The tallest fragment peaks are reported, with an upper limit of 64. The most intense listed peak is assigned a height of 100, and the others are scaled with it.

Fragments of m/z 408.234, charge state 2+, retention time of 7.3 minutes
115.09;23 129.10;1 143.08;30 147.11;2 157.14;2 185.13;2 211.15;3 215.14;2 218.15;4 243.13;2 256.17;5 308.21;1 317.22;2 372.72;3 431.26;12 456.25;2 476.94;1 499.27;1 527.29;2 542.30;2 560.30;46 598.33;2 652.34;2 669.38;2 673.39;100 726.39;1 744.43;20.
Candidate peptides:
  AALENVAK (firm, 99%)
Calculated mass: 814.4549 Da
Explained intensity: 95%
Precursor neutral mass: 814.453 Da
Residues whose order the peaks leave open: none
Fragment assignments:
115.09	a(2)
129.10	y(1)-H2O
143.08	b(2)
147.11	y(1)
185.13	internal AL
218.15	y(2)
243.13	internal LE
256.17	b(3)
317.22	y(3)
372.72	y(7)^2
431.26	y(4)
456.25	internal LENV
542.30	y(5)-H2O
560.30	y(5)
598.33	b(6)
652.34	b(7)-NH3
673.39	y(6)
744.43	y(7)

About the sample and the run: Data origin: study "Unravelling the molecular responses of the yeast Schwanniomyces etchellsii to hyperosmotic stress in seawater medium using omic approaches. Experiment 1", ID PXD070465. The sample: organism: Schwanniomyces etchellsii; strain: CECT 11406; material: yeast cells. The proteins had been digested by trypsin. The instrument was TripleTOF 6600+.